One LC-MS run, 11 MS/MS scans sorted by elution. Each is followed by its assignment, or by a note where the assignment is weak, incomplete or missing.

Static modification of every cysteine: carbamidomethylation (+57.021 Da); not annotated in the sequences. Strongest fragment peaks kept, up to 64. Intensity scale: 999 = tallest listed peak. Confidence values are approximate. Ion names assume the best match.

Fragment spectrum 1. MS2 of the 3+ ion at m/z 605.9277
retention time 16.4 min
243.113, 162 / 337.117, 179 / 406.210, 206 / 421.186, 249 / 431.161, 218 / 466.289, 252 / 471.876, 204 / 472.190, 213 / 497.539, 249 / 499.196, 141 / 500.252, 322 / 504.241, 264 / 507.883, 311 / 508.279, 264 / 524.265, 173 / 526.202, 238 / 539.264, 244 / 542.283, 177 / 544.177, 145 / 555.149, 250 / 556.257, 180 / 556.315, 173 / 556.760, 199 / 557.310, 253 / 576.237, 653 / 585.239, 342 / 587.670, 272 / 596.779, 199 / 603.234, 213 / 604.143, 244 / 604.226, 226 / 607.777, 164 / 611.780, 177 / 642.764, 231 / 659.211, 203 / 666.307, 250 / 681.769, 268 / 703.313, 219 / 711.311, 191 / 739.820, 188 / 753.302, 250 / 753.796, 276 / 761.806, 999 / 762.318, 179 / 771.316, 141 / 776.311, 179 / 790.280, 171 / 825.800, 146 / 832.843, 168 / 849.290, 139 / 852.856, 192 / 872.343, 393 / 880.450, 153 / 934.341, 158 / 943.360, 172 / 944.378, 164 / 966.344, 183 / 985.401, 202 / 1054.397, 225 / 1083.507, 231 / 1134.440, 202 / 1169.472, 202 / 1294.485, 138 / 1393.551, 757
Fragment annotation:
y7^2+	472.190
y4-18	524.265
y9-18^2+	576.237
y9^2+	585.239
y12-17^2+	761.806
y6	872.343
y7	943.360
y8-18	1054.397
y9	1169.472
b11-18	1393.551
Putative IDs: {"IYQQNPEAY[+79.9663]SHTER": "low, 60%"}

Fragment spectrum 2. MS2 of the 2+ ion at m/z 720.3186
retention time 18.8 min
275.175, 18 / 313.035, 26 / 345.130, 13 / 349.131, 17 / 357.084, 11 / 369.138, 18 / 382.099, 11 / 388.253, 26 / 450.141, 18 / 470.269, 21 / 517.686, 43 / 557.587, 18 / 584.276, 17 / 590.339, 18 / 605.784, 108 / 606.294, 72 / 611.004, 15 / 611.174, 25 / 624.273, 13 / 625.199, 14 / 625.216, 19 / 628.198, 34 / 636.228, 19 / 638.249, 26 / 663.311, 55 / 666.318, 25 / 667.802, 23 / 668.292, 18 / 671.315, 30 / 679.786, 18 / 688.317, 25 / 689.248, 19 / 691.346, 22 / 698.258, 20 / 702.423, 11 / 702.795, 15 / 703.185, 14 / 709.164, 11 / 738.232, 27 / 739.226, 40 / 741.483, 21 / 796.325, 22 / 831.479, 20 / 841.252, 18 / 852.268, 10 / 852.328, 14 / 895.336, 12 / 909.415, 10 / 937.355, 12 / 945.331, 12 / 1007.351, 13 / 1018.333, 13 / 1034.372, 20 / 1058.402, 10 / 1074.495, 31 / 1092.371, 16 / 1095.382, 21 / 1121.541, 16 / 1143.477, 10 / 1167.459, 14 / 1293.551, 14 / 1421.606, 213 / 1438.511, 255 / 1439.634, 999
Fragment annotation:
y2	275.175
b3-18	349.131
y3	388.253
b8-18^2+	517.686
y9^2+	605.784
b10-18^2+	638.249
y6	702.423
b5	738.232
b8-18	1034.372
b10	1293.551
Putative IDs: {"DNHY[+79.9663]QINSIQK": "high, 90%"}
Matched intensity: 11%
Organism: Homo sapiens

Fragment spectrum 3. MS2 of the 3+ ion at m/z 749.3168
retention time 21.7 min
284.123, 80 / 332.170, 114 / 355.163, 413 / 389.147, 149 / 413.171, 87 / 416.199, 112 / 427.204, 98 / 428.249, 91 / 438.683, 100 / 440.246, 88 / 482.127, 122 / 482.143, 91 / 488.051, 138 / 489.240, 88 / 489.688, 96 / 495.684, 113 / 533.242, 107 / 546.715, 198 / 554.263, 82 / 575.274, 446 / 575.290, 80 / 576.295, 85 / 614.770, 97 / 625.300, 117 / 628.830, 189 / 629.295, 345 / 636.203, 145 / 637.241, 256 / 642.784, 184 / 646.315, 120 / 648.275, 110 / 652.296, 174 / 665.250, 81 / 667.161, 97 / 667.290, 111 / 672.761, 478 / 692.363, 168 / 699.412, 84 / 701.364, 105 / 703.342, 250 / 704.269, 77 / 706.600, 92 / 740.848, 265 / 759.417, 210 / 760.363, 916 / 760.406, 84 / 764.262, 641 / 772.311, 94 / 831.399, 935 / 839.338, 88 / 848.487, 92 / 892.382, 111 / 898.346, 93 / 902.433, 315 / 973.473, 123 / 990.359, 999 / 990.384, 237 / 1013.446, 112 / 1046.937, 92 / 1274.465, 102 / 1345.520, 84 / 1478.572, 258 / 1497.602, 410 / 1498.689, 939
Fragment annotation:
int(EPG)	284.123
int(EQP)	355.163
int(EPGE)	413.171
y9^2+	416.199
int(S[+79.9663]GEQ)	482.127
y5	575.274
y6-17	629.295
b7	636.203
y6	646.315
y7	703.342
y8	760.363
b8	764.262
y9	831.399
b10-98	892.382
y10	902.433
y11	973.473
b10	990.359
Putative IDs: {"GPGAS[+79.9663]GEQPEPGEAAAGGAAEEAR": "high, 90%"}
Matched intensity: 46%
Organism: Homo sapiens

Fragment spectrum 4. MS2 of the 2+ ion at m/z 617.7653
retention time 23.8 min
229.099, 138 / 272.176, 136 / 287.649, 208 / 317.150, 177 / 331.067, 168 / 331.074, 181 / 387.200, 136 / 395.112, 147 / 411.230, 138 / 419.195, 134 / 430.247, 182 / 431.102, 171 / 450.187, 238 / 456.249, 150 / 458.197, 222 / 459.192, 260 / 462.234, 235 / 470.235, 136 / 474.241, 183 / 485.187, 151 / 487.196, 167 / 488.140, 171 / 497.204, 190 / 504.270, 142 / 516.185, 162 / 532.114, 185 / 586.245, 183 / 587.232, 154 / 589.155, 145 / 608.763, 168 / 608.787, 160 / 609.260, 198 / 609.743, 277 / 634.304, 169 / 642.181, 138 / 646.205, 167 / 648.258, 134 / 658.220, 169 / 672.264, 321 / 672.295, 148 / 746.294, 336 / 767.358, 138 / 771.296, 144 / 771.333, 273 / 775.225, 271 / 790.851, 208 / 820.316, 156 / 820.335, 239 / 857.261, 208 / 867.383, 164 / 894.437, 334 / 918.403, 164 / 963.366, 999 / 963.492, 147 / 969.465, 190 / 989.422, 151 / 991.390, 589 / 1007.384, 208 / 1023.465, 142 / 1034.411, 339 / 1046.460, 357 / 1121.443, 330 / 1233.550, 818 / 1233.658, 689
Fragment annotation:
y4	504.270
prec-18^2+	608.763
prec-17^2+	609.260
y7	963.366
y8	1034.411
y9	1121.443
Putative IDs: {"LSADTY[+79.9663]EDLK": "moderate, 75%", "LSADT[+79.9663]YEDLK": "very low, 15%"}
The fragments leave the site open.
Organism: Homo sapiens
Apparently also in the isolation window: TSGAFVYDCSK, charge 2, m/z 617.77; its peaks: y5 672.264, y6 771.333, y7 918.403, y9 1046.460

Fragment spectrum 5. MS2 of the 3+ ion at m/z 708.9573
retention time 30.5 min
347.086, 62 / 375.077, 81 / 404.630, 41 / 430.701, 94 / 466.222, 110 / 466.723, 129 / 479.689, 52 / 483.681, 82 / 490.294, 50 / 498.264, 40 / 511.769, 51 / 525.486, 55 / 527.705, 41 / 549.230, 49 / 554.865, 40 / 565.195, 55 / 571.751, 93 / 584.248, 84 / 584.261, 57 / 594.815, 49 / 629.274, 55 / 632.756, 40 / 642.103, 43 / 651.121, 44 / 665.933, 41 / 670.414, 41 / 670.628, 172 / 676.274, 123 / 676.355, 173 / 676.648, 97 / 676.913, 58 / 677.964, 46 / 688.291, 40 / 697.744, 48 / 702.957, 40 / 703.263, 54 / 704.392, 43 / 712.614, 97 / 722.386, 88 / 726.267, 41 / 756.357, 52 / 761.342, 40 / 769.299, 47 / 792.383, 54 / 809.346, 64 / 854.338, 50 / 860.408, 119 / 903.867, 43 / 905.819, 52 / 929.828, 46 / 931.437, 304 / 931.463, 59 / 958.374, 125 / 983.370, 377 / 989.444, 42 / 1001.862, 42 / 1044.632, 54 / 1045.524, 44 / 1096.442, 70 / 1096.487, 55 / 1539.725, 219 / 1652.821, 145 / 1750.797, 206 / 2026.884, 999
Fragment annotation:
a2	347.086
b2	375.077
y8-98^2+	430.701
y9-98^2+	466.222
y9-98^2+ isotope	466.723
y8^2+	479.689
b7-17^2+	483.681
y4	490.294
y10^2+	571.751
b9^2+	584.248
b11-98^2+	676.274
y6	676.355
prec-18^3+	702.957
b5	726.267
b13-98^2+	769.299
b6	854.338
y8-98	860.408
y9-98	931.437
y8	958.374
b7	983.370
b8	1096.442
y14-98	1539.725
y15-98	1652.821
y15	1750.797
Putative IDs: {"Y[+79.9663]MLTHQELAS[+79.9663]DGEIETK": "very high, 99%"}
Matched intensity: 48%
Organism: Homo sapiens

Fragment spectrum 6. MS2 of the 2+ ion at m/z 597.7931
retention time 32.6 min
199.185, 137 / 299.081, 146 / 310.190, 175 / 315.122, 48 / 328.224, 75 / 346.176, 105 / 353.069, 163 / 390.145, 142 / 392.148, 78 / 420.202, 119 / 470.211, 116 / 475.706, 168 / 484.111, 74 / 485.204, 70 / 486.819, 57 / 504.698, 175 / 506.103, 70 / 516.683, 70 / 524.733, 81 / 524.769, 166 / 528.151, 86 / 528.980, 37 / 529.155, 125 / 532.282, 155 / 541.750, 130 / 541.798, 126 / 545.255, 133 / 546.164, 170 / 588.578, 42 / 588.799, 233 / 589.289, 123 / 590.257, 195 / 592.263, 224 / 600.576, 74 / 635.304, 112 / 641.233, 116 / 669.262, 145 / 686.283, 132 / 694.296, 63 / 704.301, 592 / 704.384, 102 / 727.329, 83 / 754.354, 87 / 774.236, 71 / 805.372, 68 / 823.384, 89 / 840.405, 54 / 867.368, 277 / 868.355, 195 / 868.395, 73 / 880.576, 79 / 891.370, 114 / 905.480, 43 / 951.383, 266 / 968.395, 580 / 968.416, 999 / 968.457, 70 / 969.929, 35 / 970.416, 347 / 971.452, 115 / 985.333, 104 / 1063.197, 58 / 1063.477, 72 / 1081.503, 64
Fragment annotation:
b3	328.224
y2	390.145
y7-18^2+	475.706
prec-18^2+	588.799
prec-17^2+	589.289
y4	590.257
y5-18	686.283
y5	704.301
y6	867.368
y7-17	951.383
y7	968.416
y8-18	1063.477
y8	1081.503
Putative IDs: {"LLTYNSLY[+79.9663]K": "very high, 99%"}
Matched intensity: 36%
Organism: Homo sapiens

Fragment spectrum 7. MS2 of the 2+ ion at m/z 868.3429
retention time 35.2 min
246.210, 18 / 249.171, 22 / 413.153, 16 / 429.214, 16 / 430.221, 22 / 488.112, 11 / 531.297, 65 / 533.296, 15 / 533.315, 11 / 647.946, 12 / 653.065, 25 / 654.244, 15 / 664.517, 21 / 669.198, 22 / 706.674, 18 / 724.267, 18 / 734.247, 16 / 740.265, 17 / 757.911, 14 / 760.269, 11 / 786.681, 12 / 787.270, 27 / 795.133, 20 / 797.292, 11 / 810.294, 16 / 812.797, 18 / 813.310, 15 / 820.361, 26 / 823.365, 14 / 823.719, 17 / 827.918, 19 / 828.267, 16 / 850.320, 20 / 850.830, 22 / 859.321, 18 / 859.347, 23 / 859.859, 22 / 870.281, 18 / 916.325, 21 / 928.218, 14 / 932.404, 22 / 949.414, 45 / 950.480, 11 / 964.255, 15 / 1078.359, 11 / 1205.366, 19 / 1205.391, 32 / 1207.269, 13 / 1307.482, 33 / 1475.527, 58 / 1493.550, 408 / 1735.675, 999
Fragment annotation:
b3	429.214
y5	531.297
y10^2+	654.244
b5	787.270
y7	820.361
prec-18^2+	859.347
b6	916.325
y8	949.414
b8	1205.391
y10	1307.482
y11-18	1475.527
y11	1493.550
prec	1735.675
Putative IDs: {"IEWDY[+79.9663]ECEPGMVK": "high, 90%"}
Matched intensity: 73%
Organism: Homo sapiens

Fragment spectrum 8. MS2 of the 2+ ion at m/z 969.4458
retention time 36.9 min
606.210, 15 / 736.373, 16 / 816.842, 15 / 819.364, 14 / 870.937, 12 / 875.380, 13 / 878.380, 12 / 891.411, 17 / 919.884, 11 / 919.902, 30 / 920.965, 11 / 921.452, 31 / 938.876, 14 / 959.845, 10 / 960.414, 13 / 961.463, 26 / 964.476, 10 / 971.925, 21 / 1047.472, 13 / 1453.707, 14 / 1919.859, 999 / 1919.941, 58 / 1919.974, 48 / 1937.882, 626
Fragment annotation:
y7	819.364
b7	891.411
y9	1047.472
y13	1453.707
prec	1937.882
Putative IDs: {"QLY[+79.9663]HLGVVEAY[+79.9663]SGLTK": "very low, 25%", "QLY[+79.9663]HLGVVEAYS[+79.9663]GLTK": "very low, 25%", "QLY[+79.9663]HLGVVEAYSGLT[+79.9663]K": "very low, 10%"}
The fragments leave the site open.

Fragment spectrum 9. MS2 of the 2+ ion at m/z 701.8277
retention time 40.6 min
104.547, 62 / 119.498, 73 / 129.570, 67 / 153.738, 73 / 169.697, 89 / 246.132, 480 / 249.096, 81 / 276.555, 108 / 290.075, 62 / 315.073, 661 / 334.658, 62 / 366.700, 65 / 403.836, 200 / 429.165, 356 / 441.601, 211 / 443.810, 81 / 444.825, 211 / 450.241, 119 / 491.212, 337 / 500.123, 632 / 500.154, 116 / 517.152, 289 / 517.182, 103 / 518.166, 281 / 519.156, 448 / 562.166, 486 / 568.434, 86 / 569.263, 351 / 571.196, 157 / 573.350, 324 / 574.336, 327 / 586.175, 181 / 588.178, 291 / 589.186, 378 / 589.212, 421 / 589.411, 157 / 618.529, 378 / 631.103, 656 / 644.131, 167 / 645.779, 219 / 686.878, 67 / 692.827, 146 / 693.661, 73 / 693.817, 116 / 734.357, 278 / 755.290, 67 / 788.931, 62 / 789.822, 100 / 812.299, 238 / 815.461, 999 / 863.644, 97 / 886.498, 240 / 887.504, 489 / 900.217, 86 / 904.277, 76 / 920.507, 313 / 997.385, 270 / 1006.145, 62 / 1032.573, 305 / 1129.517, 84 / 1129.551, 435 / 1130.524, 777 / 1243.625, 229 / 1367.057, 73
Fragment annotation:
b3	517.152
b4	588.178
prec-18^2+	692.827
b6-18	812.299
y7	815.461
y8	886.498
y9	1129.517
Putative IDs: {"CLY[+79.9663]ALEEGIVR": "high, 90%"}
Matched intensity: 15%
Organism: Homo sapiens

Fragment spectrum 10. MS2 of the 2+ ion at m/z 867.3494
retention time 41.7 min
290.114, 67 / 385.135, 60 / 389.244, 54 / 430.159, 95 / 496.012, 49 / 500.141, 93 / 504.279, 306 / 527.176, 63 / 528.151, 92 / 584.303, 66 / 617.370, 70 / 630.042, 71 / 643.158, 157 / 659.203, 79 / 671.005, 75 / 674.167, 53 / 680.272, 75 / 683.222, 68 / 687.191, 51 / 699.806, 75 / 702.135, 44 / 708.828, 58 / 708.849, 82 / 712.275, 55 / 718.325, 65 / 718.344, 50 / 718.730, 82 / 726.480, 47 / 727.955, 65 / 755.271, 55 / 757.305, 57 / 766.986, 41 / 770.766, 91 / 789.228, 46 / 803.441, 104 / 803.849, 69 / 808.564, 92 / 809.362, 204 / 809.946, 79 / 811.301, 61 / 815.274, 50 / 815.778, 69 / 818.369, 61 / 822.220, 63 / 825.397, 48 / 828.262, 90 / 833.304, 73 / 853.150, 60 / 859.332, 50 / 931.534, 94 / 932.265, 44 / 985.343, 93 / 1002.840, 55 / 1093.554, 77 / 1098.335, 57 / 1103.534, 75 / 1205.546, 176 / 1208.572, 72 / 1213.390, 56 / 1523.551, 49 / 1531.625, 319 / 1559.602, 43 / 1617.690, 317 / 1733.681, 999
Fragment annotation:
y3	389.244
b5-98	430.159
y4	504.279
y5	617.370
b6	643.158
y12-18^2+	757.305
y6	803.441
prec-98^2+	818.369
b10-17	1213.390
y12	1531.625
b13	1559.602
prec	1733.681
Putative IDs: {"SDSS[+79.9663]ADCQWLDTLR": "low, 55%", "SDS[+79.9663]SADCQWLDTLR": "very low, 30%", "S[+79.9663]DSSADCQWLDTLR": "very low, 10%"}
The fragments leave the site open.
Organism: Homo sapiens

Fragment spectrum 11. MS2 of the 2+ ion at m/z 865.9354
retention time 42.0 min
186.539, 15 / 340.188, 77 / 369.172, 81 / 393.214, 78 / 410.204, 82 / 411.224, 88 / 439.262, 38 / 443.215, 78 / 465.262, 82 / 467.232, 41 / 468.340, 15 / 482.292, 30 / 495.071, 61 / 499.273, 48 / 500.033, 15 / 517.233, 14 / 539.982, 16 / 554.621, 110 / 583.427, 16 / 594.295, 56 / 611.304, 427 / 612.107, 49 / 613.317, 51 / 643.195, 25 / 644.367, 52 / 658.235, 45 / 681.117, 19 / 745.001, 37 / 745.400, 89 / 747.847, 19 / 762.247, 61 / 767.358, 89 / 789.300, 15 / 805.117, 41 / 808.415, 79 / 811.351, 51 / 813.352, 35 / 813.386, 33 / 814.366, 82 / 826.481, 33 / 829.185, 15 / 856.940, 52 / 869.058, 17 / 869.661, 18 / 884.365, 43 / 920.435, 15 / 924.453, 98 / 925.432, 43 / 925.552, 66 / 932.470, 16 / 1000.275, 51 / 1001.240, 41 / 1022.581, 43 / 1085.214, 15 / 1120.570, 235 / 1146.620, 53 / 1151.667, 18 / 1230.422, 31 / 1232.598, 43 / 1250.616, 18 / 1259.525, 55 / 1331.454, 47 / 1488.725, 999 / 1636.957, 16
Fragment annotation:
b3	340.188
b4-18	393.214
b4	411.224
b6	611.304
y6	644.367
y7	811.351
y8-98	826.481
prec-18^2+	856.940
y8	924.453
y9-98	925.552
y10-98	1022.581
y10	1120.570
y11-17	1232.598
y14	1488.725
Putative IDs: {"ELPAAEPVLS[+79.9663]PLEGTK": "high, 95%"}
Matched intensity: 53%
Organism: Homo sapiens

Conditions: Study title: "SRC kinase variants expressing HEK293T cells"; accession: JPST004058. Sampled organism(s): Homo sapiens. HEK293T cells expressing GFP-fused SRC kinase domain variants were compared with GFP-only control cells. Phosphopeptides were enriched and analysed by phosphoproteomics to study the effects of the variants. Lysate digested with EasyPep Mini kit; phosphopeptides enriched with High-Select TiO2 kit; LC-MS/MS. Sample conditions: strain: HEK293T; material: cell lysate; extract: TiO2 phosphopeptide enrichment. Peptides were produced with trypsin as the protease.